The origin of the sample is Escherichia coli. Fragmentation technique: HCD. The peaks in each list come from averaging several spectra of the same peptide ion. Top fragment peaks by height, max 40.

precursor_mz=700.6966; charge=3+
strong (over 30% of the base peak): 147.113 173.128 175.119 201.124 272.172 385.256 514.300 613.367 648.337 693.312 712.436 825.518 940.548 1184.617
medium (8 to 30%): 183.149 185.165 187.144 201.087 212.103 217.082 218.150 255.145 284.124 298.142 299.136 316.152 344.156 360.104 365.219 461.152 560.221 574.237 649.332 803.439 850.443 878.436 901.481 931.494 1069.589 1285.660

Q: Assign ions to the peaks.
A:
175.119: y1+ +R
272.172: y2+ +P
385.256: y3+ +I
514.300: y4+ +E
613.367: y5+ +V
712.436: y6+ +V
825.518: y7+ +L
940.548: y8+ +D
1069.589: y9+ +E
1184.617: y10+ +D
1285.660: y11+ +T
201.124: b2+ +LS
255.145: y2-NH3+
173.128: a2+
217.082: internal TD
298.142: internal VTD-H2O
316.152: internal VTD
360.104: internal DED
461.152: internal TDED

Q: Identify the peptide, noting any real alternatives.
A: LSC[Carbamidomethyl]QARVTDEDLVVEIPR
Match confidence: 99%

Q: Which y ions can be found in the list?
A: y1, y2, y3, y4, y5, y6, y7, y8, y9, y10 and y11.